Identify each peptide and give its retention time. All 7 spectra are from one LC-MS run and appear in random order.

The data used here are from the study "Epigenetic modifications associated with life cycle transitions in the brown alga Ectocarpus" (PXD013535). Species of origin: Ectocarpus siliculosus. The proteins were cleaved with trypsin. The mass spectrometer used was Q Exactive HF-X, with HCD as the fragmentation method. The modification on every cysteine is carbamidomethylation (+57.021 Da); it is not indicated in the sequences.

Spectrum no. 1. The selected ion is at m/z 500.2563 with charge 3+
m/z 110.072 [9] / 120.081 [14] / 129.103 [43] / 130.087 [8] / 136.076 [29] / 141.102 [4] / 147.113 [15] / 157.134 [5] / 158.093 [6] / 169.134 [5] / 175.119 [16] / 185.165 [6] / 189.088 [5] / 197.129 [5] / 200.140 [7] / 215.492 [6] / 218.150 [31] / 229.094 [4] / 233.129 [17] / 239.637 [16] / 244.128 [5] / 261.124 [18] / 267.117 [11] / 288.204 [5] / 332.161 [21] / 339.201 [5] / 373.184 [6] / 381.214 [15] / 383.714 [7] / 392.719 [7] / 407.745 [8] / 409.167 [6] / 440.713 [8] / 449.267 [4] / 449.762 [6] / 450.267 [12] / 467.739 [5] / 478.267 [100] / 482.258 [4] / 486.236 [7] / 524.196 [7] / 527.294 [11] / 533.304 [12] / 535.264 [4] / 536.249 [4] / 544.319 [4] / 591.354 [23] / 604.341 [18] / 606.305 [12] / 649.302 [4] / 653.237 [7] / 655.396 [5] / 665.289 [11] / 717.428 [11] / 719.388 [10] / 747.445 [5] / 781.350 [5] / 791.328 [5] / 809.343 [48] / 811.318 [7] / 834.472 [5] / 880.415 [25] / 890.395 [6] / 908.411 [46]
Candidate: SERYESGVIPYAK (prob. 0.99)
Peaks accounted for:
m/z 110.072 [9] [unassigned] / 120.081 [14] [unassigned] / 129.103 [43] [y1-H2O] / 130.087 [8] [y1-NH3] / 136.076 [29] [Imm-Y] / 141.102 [4] [unassigned] / 147.113 [15] [y1] / 157.134 [5] [unassigned] / 158.093 [6] [unassigned] / 169.134 [5] [unassigned] / 175.119 [16] [unassigned] / 185.165 [6] [unassigned] / 189.088 [5] [a2] / 197.129 [5] [unassigned] / 200.140 [7] [y2-H2O] / 215.492 [6] [unassigned] / 218.150 [31] [y2] / 229.094 [4] [unassigned] / 233.129 [17] [PY-CO internal] / 239.637 [16] [y4++] / 244.128 [5] [SGV internal] / 261.124 [18] [PY internal] / 267.117 [11] [unassigned] / 288.204 [5] [unassigned] / 332.161 [21] [PYA internal] / 339.201 [5] [unassigned] / 373.184 [6] [b3] / 381.214 [15] [y3] / 383.714 [7] [unassigned] / 392.719 [7] [unassigned] / 407.745 [8] [unassigned] / 409.167 [6] [unassigned] / 440.713 [8] [unassigned] / 449.267 [4] [unassigned] / 449.762 [6] [unassigned] / 450.267 [12] [unassigned] / 467.739 [5] [unassigned] / 478.267 [100] [y4] / 482.258 [4] [y9++] / 486.236 [7] [unassigned] / 524.196 [7] [unassigned] / 527.294 [11] [unassigned] / 533.304 [12] [unassigned] / 535.264 [4] [unassigned] / 536.249 [4] [b4] / 544.319 [4] [unassigned] / 591.354 [23] [y5] / 604.341 [18] [unassigned] / 606.305 [12] [unassigned] / 649.302 [4] [unassigned] / 653.237 [7] [unassigned] / 655.396 [5] [unassigned] / 665.289 [11] [b5] / 717.428 [11] [unassigned] / 719.388 [10] [unassigned] / 747.445 [5] [y7] / 781.350 [5] [a7] / 791.328 [5] [b7-H2O] / 809.343 [48] [b7] / 811.318 [7] [unassigned] / 834.472 [5] [y8] / 880.415 [25] [a8] / 890.395 [6] [b8-H2O] / 908.411 [46] [b8]
Further peaks fit a co-eluting peptide: RIDAAKEIASTVAR (3+, m/z 500.96): y1 175.119, b5 527.294, y5 533.304, y6 604.341, y7 717.428
Eluted at 40.2 min

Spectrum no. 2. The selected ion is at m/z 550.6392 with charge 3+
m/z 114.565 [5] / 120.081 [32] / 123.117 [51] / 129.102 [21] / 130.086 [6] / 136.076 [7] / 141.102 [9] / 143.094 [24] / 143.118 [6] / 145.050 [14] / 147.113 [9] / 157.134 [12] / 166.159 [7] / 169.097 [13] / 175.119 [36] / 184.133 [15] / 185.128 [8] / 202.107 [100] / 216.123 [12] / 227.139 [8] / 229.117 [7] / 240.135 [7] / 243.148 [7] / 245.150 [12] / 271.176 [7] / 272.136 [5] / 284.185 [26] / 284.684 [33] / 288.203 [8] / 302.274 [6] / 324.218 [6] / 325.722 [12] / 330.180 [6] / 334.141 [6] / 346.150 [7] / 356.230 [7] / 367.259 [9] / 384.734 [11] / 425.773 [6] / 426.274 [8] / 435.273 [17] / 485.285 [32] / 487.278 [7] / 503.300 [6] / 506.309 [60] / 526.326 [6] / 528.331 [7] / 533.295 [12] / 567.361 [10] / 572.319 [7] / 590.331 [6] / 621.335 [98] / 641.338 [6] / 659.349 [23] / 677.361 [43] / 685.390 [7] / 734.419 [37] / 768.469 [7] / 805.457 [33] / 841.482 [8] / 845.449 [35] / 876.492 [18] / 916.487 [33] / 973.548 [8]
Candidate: KGGLFSSPAALDAFLR (prob. 0.99)
Peaks accounted for:
m/z 114.565 [5] [unassigned] / 120.081 [32] [Imm-F] / 123.117 [51] [unassigned] / 129.102 [21] [unassigned] / 130.086 [6] [unassigned] / 136.076 [7] [unassigned] / 141.102 [9] [unassigned] / 143.094 [24] [unassigned] / 143.118 [6] [unassigned] / 145.050 [14] [unassigned] / 147.113 [9] [unassigned] / 157.134 [12] [AL-CO internal] / 166.159 [7] [unassigned] / 169.097 [13] [b2-NH3] / 175.119 [36] [y1] / 184.133 [15] [unassigned] / 185.128 [8] [AL internal] / 202.107 [100] [unassigned] / 216.123 [12] [unassigned] / 227.139 [8] [unassigned] / 229.117 [7] [LD internal] / 240.135 [7] [PAA internal] / 243.148 [7] [b3] / 245.150 [12] [unassigned] / 271.176 [7] [y2-NH3] / 272.136 [5] [unassigned] / 284.185 [26] [unassigned] / 284.684 [33] [unassigned] / 288.203 [8] [y2] / 302.274 [6] [unassigned] / 324.218 [6] [unassigned] / 325.722 [12] [unassigned] / 330.180 [6] [b7-H2O++] / 334.141 [6] [DAF internal] / 346.150 [7] [unassigned] / 356.230 [7] [b4] / 367.259 [9] [unassigned] / 384.734 [11] [unassigned] / 425.773 [6] [unassigned] / 426.274 [8] [unassigned] / 435.273 [17] [y3] / 485.285 [32] [b5-H2O] / 487.278 [7] [y9++] / 503.300 [6] [b5] / 506.309 [60] [y4] / 526.326 [6] [unassigned] / 528.331 [7] [unassigned] / 533.295 [12] [unassigned] / 567.361 [10] [unassigned] / 572.319 [7] [b6-H2O] / 590.331 [6] [b6] / 621.335 [98] [y5] / 641.338 [6] [unassigned] / 659.349 [23] [b7-H2O] / 677.361 [43] [b7] / 685.390 [7] [unassigned] / 734.419 [37] [y6] / 768.469 [7] [unassigned] / 805.457 [33] [y7] / 841.482 [8] [unassigned] / 845.449 [35] [b9] / 876.492 [18] [y8] / 916.487 [33] [b10] / 973.548 [8] [y9]
Eluted at 77.3 min

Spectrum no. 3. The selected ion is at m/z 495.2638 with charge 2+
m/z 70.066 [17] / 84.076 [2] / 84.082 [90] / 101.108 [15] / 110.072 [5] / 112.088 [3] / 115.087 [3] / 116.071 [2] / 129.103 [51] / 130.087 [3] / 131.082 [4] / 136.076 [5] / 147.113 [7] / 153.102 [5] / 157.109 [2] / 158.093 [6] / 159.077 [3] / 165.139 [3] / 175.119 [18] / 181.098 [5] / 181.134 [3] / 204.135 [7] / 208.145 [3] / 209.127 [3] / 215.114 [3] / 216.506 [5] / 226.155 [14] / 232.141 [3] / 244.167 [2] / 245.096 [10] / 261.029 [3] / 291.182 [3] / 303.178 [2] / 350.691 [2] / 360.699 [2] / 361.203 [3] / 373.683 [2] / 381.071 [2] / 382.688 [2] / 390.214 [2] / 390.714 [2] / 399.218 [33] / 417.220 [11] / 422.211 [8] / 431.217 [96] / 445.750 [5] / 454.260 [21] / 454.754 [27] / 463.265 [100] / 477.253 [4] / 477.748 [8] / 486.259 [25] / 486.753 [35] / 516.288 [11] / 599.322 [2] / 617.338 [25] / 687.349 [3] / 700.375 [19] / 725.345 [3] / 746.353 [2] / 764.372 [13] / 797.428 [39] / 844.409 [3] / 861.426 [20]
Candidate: KPM(+15.99)TVNAGR (prob. 0.99)
Peaks accounted for:
m/z 70.066 [17] [Imm-P] / 84.076 [2] [unassigned] / 84.082 [90] [Imm-K-NH3] / 101.108 [15] [a1] / 110.072 [5] [unassigned] / 112.088 [3] [Imm-R-NH3] / 115.087 [3] [unassigned] / 116.071 [2] [unassigned] / 129.103 [51] [unassigned] / 130.087 [3] [unassigned] / 131.082 [4] [unassigned] / 136.076 [5] [unassigned] / 147.113 [7] [unassigned] / 153.102 [5] [unassigned] / 157.109 [2] [y1-H2O] / 158.093 [6] [y1-NH3] / 159.077 [3] [unassigned] / 165.139 [3] [unassigned] / 175.119 [18] [y1] / 181.098 [5] [unassigned] / 181.134 [3] [unassigned] / 204.135 [7] [unassigned] / 208.145 [3] [b2-H2O] / 209.127 [3] [b2-NH3] / 215.114 [3] [y2-NH3] / 216.506 [5] [unassigned] / 226.155 [14] [b2] / 232.141 [3] [y2] / 244.167 [2] [unassigned] / 245.096 [10] [PM(+15.99) internal] / 261.029 [3] [unassigned] / 291.182 [3] [unassigned] / 303.178 [2] [y3] / 350.691 [2] [y7-CH4SO++] / 360.699 [2] [unassigned] / 361.203 [3] [unassigned] / 373.683 [2] [y7-H2O++] / 381.071 [2] [unassigned] / 382.688 [2] [y7++] / 390.214 [2] [unassigned] / 390.714 [2] [unassigned] / 399.218 [33] [y8-CH4SO++] / 417.220 [11] [y4] / 422.211 [8] [y8-H2O++] / 431.217 [96] [y8++] / 445.750 [5] [unassigned] / 454.260 [21] [unassigned] / 454.754 [27] [unassigned] / 463.265 [100] [parent-CH4SO++] / 477.253 [4] [unassigned] / 477.748 [8] [unassigned] / 486.259 [25] [parent-H2O++] / 486.753 [35] [parent-NH3++] / 516.288 [11] [y5] / 599.322 [2] [y6-H2O] / 617.338 [25] [y6] / 687.349 [3] [b6] / 700.375 [19] [y7-CH4SO] / 725.345 [3] [unassigned] / 746.353 [2] [unassigned] / 764.372 [13] [y7] / 797.428 [39] [y8-CH4SO] / 844.409 [3] [unassigned] / 861.426 [20] [y8]
Eluted at 16.7 min

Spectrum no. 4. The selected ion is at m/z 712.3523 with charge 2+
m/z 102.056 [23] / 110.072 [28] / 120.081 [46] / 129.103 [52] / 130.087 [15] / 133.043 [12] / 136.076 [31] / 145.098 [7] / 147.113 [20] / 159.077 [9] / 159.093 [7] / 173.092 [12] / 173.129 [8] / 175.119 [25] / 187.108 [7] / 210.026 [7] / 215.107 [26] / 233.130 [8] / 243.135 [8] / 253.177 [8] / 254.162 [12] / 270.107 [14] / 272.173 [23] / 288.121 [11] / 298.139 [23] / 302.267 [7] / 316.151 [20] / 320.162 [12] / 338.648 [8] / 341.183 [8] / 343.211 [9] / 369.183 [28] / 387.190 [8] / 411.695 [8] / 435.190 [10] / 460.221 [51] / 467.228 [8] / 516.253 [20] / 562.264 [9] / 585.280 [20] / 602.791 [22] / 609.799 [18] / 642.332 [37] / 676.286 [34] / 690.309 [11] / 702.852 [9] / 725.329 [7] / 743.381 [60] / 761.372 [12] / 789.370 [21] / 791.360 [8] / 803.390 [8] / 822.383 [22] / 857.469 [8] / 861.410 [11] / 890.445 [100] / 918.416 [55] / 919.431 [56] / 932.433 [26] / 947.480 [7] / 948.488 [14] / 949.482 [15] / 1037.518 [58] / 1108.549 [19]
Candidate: VDTAFFTGNQAPR (prob. 0.99)
Peaks accounted for:
m/z 102.056 [23] [unassigned] / 110.072 [28] [unassigned] / 120.081 [46] [Imm-F] / 129.103 [52] [unassigned] / 130.087 [15] [unassigned] / 133.043 [12] [unassigned] / 136.076 [31] [unassigned] / 145.098 [7] [unassigned] / 147.113 [20] [unassigned] / 159.077 [9] [unassigned] / 159.093 [7] [unassigned] / 173.092 [12] [unassigned] / 173.129 [8] [unassigned] / 175.119 [25] [y1] / 187.108 [7] [a2] / 210.026 [7] [unassigned] / 215.107 [26] [b2] / 233.130 [8] [unassigned] / 243.135 [8] [unassigned] / 253.177 [8] [unassigned] / 254.162 [12] [y2-H2O] / 270.107 [14] [DTA-H2O internal] / 272.173 [23] [y2] / 288.121 [11] [DTA internal] / 298.139 [23] [b3-H2O] / 302.267 [7] [unassigned] / 316.151 [20] [b3] / 320.162 [12] [TAF internal] / 338.648 [8] [unassigned] / 341.183 [8] [unassigned] / 343.211 [9] [y3] / 369.183 [28] [b4-H2O] / 387.190 [8] [b4] / 411.695 [8] [unassigned] / 435.190 [10] [DTAF internal] / 460.221 [51] [unassigned] / 467.228 [8] [TAFF internal] / 516.253 [20] [b5-H2O] / 562.264 [9] [unassigned] / 585.280 [20] [unassigned] / 602.791 [22] [unassigned] / 609.799 [18] [unassigned] / 642.332 [37] [y6] / 676.286 [34] [unassigned] / 690.309 [11] [unassigned] / 702.852 [9] [unassigned] / 725.329 [7] [unassigned] / 743.381 [60] [y7] / 761.372 [12] [unassigned] / 789.370 [21] [unassigned] / 791.360 [8] [unassigned] / 803.390 [8] [unassigned] / 822.383 [22] [unassigned] / 857.469 [8] [unassigned] / 861.410 [11] [unassigned] / 890.445 [100] [y8] / 918.416 [55] [unassigned] / 919.431 [56] [unassigned] / 932.433 [26] [unassigned] / 947.480 [7] [unassigned] / 948.488 [14] [unassigned] / 949.482 [15] [unassigned] / 1037.518 [58] [y9] / 1108.549 [19] [y10]
Eluted at 55.2 min

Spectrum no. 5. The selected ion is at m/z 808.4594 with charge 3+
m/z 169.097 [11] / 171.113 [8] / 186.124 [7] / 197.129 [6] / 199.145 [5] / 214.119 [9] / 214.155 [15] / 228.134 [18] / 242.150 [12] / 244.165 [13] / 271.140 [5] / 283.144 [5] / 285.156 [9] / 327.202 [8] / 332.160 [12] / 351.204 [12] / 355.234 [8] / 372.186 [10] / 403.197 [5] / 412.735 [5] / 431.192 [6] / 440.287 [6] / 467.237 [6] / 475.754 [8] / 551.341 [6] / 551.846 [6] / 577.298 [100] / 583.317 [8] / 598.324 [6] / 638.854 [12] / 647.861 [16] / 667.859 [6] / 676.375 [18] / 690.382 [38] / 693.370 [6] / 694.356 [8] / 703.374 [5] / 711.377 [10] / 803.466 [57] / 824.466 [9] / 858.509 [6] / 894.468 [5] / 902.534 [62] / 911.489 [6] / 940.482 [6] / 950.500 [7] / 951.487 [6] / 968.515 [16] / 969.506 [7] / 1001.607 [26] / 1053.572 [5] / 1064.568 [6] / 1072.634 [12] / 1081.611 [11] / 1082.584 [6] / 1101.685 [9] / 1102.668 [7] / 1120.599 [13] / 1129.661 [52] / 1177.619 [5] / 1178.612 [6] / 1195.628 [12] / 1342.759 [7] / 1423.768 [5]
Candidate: QILGNGQLSGLNVGAVVILPEGFK (prob. 0.99)
Peaks accounted for:
m/z 169.097 [11] [unassigned] / 171.113 [8] [LG internal] / 186.124 [7] [NV-CO internal] / 197.129 [6] [unassigned] / 199.145 [5] [VV internal] / 214.119 [9] [NV internal] / 214.155 [15] [a2] / 228.134 [18] [LN internal] / 242.150 [12] [b2] / 244.165 [13] [unassigned] / 271.140 [5] [NVG internal] / 283.144 [5] [unassigned] / 285.156 [9] [LGN internal] / 327.202 [8] [LNV internal] / 332.160 [12] [unassigned] / 351.204 [12] [y3] / 355.234 [8] [b3] / 372.186 [10] [SGLN internal] / 403.197 [5] [unassigned] / 412.735 [5] [unassigned] / 431.192 [6] [PEGF internal] / 440.287 [6] [unassigned] / 467.237 [6] [unassigned] / 475.754 [8] [unassigned] / 551.341 [6] [unassigned] / 551.846 [6] [unassigned] / 577.298 [100] [y5] / 583.317 [8] [b6] / 598.324 [6] [unassigned] / 638.854 [12] [unassigned] / 647.861 [16] [unassigned] / 667.859 [6] [unassigned] / 676.375 [18] [unassigned] / 690.382 [38] [y6] / 693.370 [6] [b7-H2O] / 694.356 [8] [b7-NH3] / 703.374 [5] [unassigned] / 711.377 [10] [b7] / 803.466 [57] [y7] / 824.466 [9] [b8] / 858.509 [6] [unassigned] / 894.468 [5] [b9-NH3] / 902.534 [62] [y8] / 911.489 [6] [b9] / 940.482 [6] [unassigned] / 950.500 [7] [b10-H2O] / 951.487 [6] [b10-NH3] / 968.515 [16] [b10] / 969.506 [7] [unassigned] / 1001.607 [26] [y9] / 1053.572 [5] [unassigned] / 1064.568 [6] [b11-NH3] / 1072.634 [12] [y10] / 1081.611 [11] [b11] / 1082.584 [6] [unassigned] / 1101.685 [9] [unassigned] / 1102.668 [7] [unassigned] / 1120.599 [13] [unassigned] / 1129.661 [52] [y11] / 1177.619 [5] [b12-H2O] / 1178.612 [6] [b12-NH3] / 1195.628 [12] [b12] / 1342.759 [7] [y13] / 1423.768 [5] [unassigned]
Eluted at 96.6 min

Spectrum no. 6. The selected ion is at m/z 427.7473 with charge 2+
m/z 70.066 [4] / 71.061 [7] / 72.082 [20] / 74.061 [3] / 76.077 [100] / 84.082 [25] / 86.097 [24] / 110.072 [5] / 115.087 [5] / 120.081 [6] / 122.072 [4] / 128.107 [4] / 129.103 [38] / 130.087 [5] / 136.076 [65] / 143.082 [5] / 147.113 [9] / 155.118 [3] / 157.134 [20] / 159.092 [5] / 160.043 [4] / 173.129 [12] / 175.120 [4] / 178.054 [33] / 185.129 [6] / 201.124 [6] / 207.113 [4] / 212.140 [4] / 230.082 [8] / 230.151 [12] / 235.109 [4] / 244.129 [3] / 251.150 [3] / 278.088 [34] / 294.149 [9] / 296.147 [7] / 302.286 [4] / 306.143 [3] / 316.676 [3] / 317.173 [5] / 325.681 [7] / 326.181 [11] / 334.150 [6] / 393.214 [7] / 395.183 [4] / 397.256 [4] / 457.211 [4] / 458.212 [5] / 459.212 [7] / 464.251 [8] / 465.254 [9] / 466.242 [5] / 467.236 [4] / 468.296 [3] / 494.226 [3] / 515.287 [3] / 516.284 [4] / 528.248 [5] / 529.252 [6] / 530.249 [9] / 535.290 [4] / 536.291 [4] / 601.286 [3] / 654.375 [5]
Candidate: VTWAHIK (prob. 0.95)
Peaks accounted for:
m/z 70.066 [4] [unassigned] / 71.061 [7] [unassigned] / 72.082 [20] [Imm-V] / 74.061 [3] [Imm-T] / 76.077 [100] [unassigned] / 84.082 [25] [Imm-K-NH3] / 86.097 [24] [Imm-L/I] / 110.072 [5] [Imm-H] / 115.087 [5] [unassigned] / 120.081 [6] [unassigned] / 122.072 [4] [unassigned] / 128.107 [4] [unassigned] / 129.103 [38] [y1-H2O] / 130.087 [5] [y1-NH3] / 136.076 [65] [unassigned] / 143.082 [5] [unassigned] / 147.113 [9] [y1] / 155.118 [3] [unassigned] / 157.134 [20] [unassigned] / 159.092 [5] [Imm-W] / 160.043 [4] [unassigned] / 173.129 [12] [a2] / 175.120 [4] [unassigned] / 178.054 [33] [unassigned] / 185.129 [6] [unassigned] / 201.124 [6] [b2] / 207.113 [4] [unassigned] / 212.140 [4] [unassigned] / 230.082 [8] [unassigned] / 230.151 [12] [unassigned] / 235.109 [4] [unassigned] / 244.129 [3] [unassigned] / 251.150 [3] [unassigned] / 278.088 [34] [unassigned] / 294.149 [9] [unassigned] / 296.147 [7] [unassigned] / 302.286 [4] [unassigned] / 306.143 [3] [unassigned] / 316.676 [3] [unassigned] / 317.173 [5] [unassigned] / 325.681 [7] [unassigned] / 326.181 [11] [unassigned] / 334.150 [6] [unassigned] / 393.214 [7] [unassigned] / 395.183 [4] [unassigned] / 397.256 [4] [y3] / 457.211 [4] [unassigned] / 458.212 [5] [unassigned] / 459.212 [7] [unassigned] / 464.251 [8] [unassigned] / 465.254 [9] [unassigned] / 466.242 [5] [unassigned] / 467.236 [4] [unassigned] / 468.296 [3] [y4] / 494.226 [3] [unassigned] / 515.287 [3] [unassigned] / 516.284 [4] [unassigned] / 528.248 [5] [unassigned] / 529.252 [6] [unassigned] / 530.249 [9] [unassigned] / 535.290 [4] [unassigned] / 536.291 [4] [unassigned] / 601.286 [3] [unassigned] / 654.375 [5] [y5]
Eluted at 29.6 min

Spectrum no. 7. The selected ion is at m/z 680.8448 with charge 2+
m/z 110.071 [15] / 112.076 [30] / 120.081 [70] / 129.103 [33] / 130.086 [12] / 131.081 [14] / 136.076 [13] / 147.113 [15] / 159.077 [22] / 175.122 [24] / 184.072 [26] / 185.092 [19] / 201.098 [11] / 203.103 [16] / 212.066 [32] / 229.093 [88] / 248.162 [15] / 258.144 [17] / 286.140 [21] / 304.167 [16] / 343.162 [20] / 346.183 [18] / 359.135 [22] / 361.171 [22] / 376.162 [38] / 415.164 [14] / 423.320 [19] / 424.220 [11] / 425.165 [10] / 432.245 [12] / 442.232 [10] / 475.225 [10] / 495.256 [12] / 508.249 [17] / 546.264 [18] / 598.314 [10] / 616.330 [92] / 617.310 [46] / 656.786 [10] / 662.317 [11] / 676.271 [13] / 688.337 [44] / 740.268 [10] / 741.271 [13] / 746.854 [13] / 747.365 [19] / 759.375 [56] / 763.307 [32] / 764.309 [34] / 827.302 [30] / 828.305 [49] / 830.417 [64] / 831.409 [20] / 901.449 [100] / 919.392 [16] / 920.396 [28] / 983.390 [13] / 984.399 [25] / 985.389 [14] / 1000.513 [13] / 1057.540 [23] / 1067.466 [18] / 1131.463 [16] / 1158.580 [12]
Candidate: TTTGVAAAAAAEGGGR (prob. 0.99)
Peaks accounted for:
m/z 110.071 [15] [unassigned] / 112.076 [30] [unassigned] / 120.081 [70] [unassigned] / 129.103 [33] [unassigned] / 130.086 [12] [unassigned] / 131.081 [14] [unassigned] / 136.076 [13] [unassigned] / 147.113 [15] [unassigned] / 159.077 [22] [unassigned] / 175.122 [24] [y1] / 184.072 [26] [unassigned] / 185.092 [19] [b2-H2O] / 201.098 [11] [unassigned] / 203.103 [16] [b2] / 212.066 [32] [unassigned] / 229.093 [88] [unassigned] / 248.162 [15] [unassigned] / 258.144 [17] [TGV internal] / 286.140 [21] [b3-H2O] / 304.167 [16] [unassigned] / 343.162 [20] [b4-H2O] / 346.183 [18] [y4] / 359.135 [22] [unassigned] / 361.171 [22] [b4] / 376.162 [38] [unassigned] / 415.164 [14] [unassigned] / 423.320 [19] [unassigned] / 424.220 [11] [unassigned] / 425.165 [10] [unassigned] / 432.245 [12] [unassigned] / 442.232 [10] [b5-H2O] / 475.225 [10] [y5] / 495.256 [12] [unassigned] / 508.249 [17] [unassigned] / 546.264 [18] [y6] / 598.314 [10] [unassigned] / 616.330 [92] [unassigned] / 617.310 [46] [unassigned] / 656.786 [10] [unassigned] / 662.317 [11] [unassigned] / 676.271 [13] [unassigned] / 688.337 [44] [y8] / 740.268 [10] [unassigned] / 741.271 [13] [unassigned] / 746.854 [13] [unassigned] / 747.365 [19] [unassigned] / 759.375 [56] [y9] / 763.307 [32] [unassigned] / 764.309 [34] [unassigned] / 827.302 [30] [unassigned] / 828.305 [49] [unassigned] / 830.417 [64] [y10] / 831.409 [20] [unassigned] / 901.449 [100] [y11] / 919.392 [16] [unassigned] / 920.396 [28] [unassigned] / 983.390 [13] [unassigned] / 984.399 [25] [unassigned] / 985.389 [14] [unassigned] / 1000.513 [13] [y12] / 1057.540 [23] [y13] / 1067.466 [18] [unassigned] / 1131.463 [16] [unassigned] / 1158.580 [12] [y14]
Eluted at 33.3 min